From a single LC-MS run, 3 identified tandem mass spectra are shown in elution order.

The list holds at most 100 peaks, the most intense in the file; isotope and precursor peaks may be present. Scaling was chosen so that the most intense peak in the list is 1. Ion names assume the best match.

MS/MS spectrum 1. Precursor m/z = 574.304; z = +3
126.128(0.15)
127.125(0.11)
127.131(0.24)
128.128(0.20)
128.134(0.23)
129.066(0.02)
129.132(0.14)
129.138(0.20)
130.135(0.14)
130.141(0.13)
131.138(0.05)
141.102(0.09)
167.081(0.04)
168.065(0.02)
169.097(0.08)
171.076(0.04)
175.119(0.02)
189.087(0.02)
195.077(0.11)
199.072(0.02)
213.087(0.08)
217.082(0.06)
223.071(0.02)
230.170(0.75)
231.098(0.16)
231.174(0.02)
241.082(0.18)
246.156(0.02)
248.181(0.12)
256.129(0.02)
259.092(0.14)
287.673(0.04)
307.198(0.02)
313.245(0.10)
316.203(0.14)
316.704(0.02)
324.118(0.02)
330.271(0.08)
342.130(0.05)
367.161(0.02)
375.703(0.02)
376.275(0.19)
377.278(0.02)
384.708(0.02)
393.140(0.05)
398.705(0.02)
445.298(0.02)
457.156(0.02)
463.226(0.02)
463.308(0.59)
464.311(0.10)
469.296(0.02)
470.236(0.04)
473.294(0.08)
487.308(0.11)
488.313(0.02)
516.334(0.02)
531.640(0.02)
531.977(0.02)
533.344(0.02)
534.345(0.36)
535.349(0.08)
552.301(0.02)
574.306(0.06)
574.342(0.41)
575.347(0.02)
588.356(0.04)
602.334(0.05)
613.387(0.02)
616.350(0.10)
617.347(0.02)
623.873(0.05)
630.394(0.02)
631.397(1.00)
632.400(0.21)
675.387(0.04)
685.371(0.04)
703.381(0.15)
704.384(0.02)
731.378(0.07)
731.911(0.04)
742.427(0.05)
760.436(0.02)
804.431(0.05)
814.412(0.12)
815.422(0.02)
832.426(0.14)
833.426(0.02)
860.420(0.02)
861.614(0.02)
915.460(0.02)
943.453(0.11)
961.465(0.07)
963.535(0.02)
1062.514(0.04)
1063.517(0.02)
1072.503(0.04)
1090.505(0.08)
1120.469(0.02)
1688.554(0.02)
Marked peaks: 376.275 y1; 463.308 y2; 534.345 y3; 631.397 y4; 316.203 y4^2; 760.436 y5; 623.873 y7^2; 731.911 y9^2; 259.092 b2; 832.426 b5; 961.465 b6; 1090.505 b7; 445.298 y2-H2O; 516.334 y3-H2O; 613.387 y4-H2O; 307.198 y4-H2O^2; 742.427 y5-H2O; 241.082 b2-H2O; 342.130 b3-H2O; 457.156 b4-H2O; 814.412 b5-H2O; 943.453 b6-H2O; 1072.503 b7-H2O; 231.098 a2; 804.431 a5; 1062.514 a7; 574.306 prec^3; 141.102 internal PA-CO; 169.097 internal PA; 189.087 internal TD-CO; 199.072 internal TD-H2O; 217.082 internal TD; 256.129 internal PAS; 469.296 internal K[+229.1629]E-H2O; 473.294 internal DK[+229.1629]; 487.308 internal K[+229.1629]E; 574.342 internal TDK[+229.1629]; 602.334 internal DK[+229.1629]E; 616.350 internal K[+229.1629]EE; 703.381 internal ETDK[+229.1629]; 731.378 internal DK[+229.1629]EE; 230.170 whole tag; 126.128 reporter; 127.125 reporter; 127.131 reporter; 128.128 reporter; 128.134 reporter; 129.132 reporter; 129.138 reporter; 130.135 reporter; 130.141 reporter; 131.138 reporter; 231.174 whole tag iso1; 316.704 y4^2 iso1; 377.278 y1 iso1; 464.311 y2 iso1; 488.313 internal K[+229.1629]E iso1; 535.349 y3 iso1; 575.347 internal TDK[+229.1629] iso1; 632.400 y4 iso1; 704.384 internal ETDK[+229.1629] iso1; 815.422 b5-H2O iso1; 833.426 b5 iso1; 1063.517 a7 iso1
Best candidate: EETDK[+229.1629]EEPASK[+229.1629] (secure)
Calculated monoisotopic mass: 1719.8933 Da; Observed mass: 1719.890 Da

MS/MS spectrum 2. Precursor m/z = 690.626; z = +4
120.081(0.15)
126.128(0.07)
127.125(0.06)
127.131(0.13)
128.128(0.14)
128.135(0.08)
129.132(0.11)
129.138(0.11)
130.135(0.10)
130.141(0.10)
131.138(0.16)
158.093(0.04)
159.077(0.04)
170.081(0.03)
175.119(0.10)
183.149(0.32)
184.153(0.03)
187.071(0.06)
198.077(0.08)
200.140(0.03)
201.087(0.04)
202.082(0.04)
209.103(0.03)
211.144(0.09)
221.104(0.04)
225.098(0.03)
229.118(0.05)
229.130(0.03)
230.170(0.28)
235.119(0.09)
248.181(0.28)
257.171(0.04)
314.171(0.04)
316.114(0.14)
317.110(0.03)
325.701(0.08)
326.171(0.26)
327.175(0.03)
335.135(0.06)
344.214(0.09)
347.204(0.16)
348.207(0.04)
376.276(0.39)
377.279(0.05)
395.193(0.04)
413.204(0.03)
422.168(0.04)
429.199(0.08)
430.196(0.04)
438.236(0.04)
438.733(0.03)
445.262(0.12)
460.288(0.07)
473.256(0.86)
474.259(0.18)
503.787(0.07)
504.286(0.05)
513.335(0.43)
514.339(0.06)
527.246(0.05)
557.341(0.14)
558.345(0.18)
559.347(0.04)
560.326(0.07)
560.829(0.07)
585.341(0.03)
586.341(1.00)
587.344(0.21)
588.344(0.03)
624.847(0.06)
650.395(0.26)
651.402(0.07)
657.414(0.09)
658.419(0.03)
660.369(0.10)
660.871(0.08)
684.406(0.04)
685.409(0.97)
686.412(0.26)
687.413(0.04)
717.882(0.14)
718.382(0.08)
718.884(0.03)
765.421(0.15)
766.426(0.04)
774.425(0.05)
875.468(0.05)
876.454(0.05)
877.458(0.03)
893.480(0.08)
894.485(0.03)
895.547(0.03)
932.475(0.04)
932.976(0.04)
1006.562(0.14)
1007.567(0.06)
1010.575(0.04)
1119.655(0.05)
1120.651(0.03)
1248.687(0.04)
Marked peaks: 376.276 y1; 513.335 y2; 257.171 y2^2; 650.395 y3; 325.701 y3^2; 765.421 y4; 893.480 y5; 1006.562 y6; 503.787 y6^2; 1119.655 y7; 560.326 y7^2; 1248.687 y8; 624.847 y8^2; 660.369 y9^2; 717.882 y10^2; 774.425 y11^2; 932.475 y14^2; 344.214 b1; 473.256 b2; 586.341 b3; 685.409 b4; 895.547 b6; 1010.575 b7; 875.468 y5-H2O; 876.454 y5-NH3; 438.236 y5-H2O^2; 445.262 a2; 558.345 a3; 657.414 a4; 159.077 internal DA-CO; 183.149 internal PI-CO; 187.071 internal DA; 201.087 internal AE; 202.082 internal SN; 211.144 internal PI; 229.118 internal ID; 314.171 internal AEI; 316.114 internal DAE; 317.110 internal DSN; 326.171 internal PID; 413.204 internal PIDS; 429.199 internal LDAE; 430.196 internal IDSN; 527.246 internal PIDSN; 230.170 whole tag; 126.128 reporter; 127.125 reporter; 127.131 reporter; 128.128 reporter; 128.135 reporter; 129.132 reporter; 129.138 reporter; 130.135 reporter; 130.141 reporter; 131.138 reporter; 184.153 internal PI-CO iso1; 327.175 internal PID iso1; 377.279 y1 iso1; 474.259 b2 iso1; 504.286 y6^2 iso1; 514.339 y2 iso1; 559.347 a3 iso1; 560.829 y7^2 iso1; 587.344 b3 iso1; 588.344 b3 iso2; 651.402 y3 iso1; 658.419 a4 iso1; 660.871 y9^2 iso1; 686.412 b4 iso1; 687.413 b4 iso2; 718.382 y10^2 iso1; 718.884 y10^2 iso2; 766.426 y4 iso1; 877.458 y5-NH3 iso1; 894.485 y5 iso1; 932.976 y14^2 iso1; 1007.567 y6 iso1; 1120.651 y7 iso1
Best candidate: [+229.1629]-NEIVPIDSNLDAEILQDHHK[+229.1629] as its M+1 isotope (secure)
Calculated monoisotopic mass: 2757.4703 Da; Observed mass: 2758.475 Da (M+1 peak)

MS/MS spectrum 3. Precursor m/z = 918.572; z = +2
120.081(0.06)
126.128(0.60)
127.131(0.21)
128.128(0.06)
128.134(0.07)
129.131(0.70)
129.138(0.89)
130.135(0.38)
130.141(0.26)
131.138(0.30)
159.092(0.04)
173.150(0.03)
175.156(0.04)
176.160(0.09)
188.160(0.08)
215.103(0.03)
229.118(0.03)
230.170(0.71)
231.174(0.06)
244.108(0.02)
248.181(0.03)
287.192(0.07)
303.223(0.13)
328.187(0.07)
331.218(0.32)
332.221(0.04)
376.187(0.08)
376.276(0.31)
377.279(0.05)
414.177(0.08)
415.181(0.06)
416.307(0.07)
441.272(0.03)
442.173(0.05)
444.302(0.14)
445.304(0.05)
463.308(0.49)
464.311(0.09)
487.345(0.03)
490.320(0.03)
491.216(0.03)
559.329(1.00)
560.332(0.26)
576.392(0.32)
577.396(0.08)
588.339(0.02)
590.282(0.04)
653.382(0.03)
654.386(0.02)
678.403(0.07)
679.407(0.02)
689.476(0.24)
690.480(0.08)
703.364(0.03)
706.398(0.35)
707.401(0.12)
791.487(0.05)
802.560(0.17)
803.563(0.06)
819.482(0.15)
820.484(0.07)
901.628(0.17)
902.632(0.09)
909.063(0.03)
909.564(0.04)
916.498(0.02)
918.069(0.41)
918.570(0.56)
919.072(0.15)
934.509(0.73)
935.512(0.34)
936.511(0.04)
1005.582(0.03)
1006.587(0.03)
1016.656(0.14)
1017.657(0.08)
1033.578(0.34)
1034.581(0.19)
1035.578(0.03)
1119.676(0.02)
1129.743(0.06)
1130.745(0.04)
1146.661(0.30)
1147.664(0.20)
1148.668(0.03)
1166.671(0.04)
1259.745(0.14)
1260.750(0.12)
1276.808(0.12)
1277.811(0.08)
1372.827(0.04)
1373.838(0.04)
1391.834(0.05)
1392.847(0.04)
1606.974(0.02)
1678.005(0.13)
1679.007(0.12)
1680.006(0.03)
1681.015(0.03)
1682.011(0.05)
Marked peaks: 376.276 y1; 463.308 y2; 576.392 y3; 689.476 y4; 802.560 y5; 901.628 y6; 1016.656 y7; 1129.743 y8; 1276.808 y9; 1391.834 y10; 331.218 b1; 444.302 b2; 559.329 b3; 706.398 b4; 819.482 b5; 934.509 b6; 1033.578 b7; 1146.661 b8; 1259.745 b9; 1372.827 b10; 916.498 b6-H2O; 303.223 a1; 416.307 a2; 678.403 a4; 791.487 a5; 1005.582 a7; 909.063 prec-H2O^2; 909.564 prec-NH3^2; 918.069 prec^2; 215.103 internal DV; 229.118 internal LD; 328.187 internal IDV; 376.187 internal LDF; 441.272 internal IDVL; 491.216 internal DFID; 120.081 F immonium; 230.170 whole tag; 126.128 reporter; 127.131 reporter; 128.128 reporter; 128.134 reporter; 129.131 reporter; 129.138 reporter; 130.135 reporter; 130.141 reporter; 131.138 reporter; 231.174 whole tag iso1; 332.221 b1 iso1; 377.279 y1 iso1; 445.304 b2 iso1; 464.311 y2 iso1; 560.332 b3 iso1; 577.396 y3 iso1; 679.407 a4 iso1; 690.480 y4 iso1; 707.401 b4 iso1; 803.563 y5 iso1; 820.484 b5 iso1; 902.632 y6 iso1; 918.570 prec^2 iso1; 919.072 prec^2 iso2; 935.512 b6 iso1; 936.511 b6 iso2; 1006.587 a7 iso1; 1017.657 y7 iso1; 1034.581 b7 iso1; 1035.578 b7 iso2; 1130.745 y8 iso1; 1147.664 b8 iso1; 1148.668 b8 iso2; 1260.750 b9 iso1; 1277.811 y9 iso1; 1373.838 b10 iso1; 1392.847 y10 iso1
Best candidate: [+229.1629]-TLDFIDVLLLSK[+229.1629] as its M+1 isotope (secure)
Calculated monoisotopic mass: 1834.1221 Da; Observed mass: 1835.129 Da (M+1 peak)

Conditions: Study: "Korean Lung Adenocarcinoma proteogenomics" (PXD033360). The sample under study is from Homo sapiens. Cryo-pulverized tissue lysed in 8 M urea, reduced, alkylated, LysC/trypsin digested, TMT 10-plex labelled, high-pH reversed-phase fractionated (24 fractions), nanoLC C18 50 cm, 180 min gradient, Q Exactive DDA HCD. Sample details: material: lung tissue; clinical group: never-smoker lung adenocarcinoma without EGFR or ALK alteration; extract: tryptic peptides, high-pH reversed-phase fraction, global proteome; fraction: 22. Protein digestion was performed with trypsin. Recorded with HCD fragmentation (instrument: Q Exactive).